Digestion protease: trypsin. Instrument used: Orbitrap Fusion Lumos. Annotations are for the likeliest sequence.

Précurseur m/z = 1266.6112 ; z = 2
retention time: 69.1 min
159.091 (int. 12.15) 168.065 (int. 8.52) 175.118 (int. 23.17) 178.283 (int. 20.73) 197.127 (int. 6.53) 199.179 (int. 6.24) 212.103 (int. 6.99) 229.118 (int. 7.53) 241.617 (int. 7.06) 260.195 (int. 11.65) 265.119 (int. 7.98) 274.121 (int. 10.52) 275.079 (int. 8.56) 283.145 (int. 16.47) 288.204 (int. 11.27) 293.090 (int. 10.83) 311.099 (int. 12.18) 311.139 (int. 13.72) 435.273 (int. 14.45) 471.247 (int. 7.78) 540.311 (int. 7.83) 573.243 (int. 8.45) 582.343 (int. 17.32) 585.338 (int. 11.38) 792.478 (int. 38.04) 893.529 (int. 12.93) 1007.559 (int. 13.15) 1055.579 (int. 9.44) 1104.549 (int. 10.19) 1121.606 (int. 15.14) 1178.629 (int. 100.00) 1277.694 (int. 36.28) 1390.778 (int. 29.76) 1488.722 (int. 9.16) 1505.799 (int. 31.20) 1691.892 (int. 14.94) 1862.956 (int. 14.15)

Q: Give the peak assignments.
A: 159.091 [immonium W] | 175.118 [y1+] | 229.118 [int(DL)] | 265.119 [int(YT)] | 283.145 [a2+] | 288.204 [y2+] | 311.139 [b2+] | 435.273 [y3+] | 582.343 [y4+] | 792.478 [y6+] | 893.529 [y7+] | 1007.559 [y8+] | 1121.606 [y9+] | 1178.629 [y10+] | 1277.694 [y11+] | 1390.778 [y12+] | 1505.799 [y13+] | 1691.892 [y14+] | 1862.956 [y16+]

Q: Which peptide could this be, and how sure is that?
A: FYTEEGNWDLVGNNTPIFFIR (confidence 99%)

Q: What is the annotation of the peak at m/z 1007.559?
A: Identity of m/z 1007.559: y8+ - the last 8 residues (NTPIFFIR), charge 1+.

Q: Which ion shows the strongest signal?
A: The ion at m/z 1178.629 is y10+, corresponding to the last 10 residues (GNNTPIFFIR), charge 1+.

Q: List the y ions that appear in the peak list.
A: y1, y2, y3, y4, y6, y7, y8, y9, y10, y11, y12, y13, y14 and y16.

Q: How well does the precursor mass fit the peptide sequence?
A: The deviation from the calculated m/z of 1266.6133 is -1.7 ppm.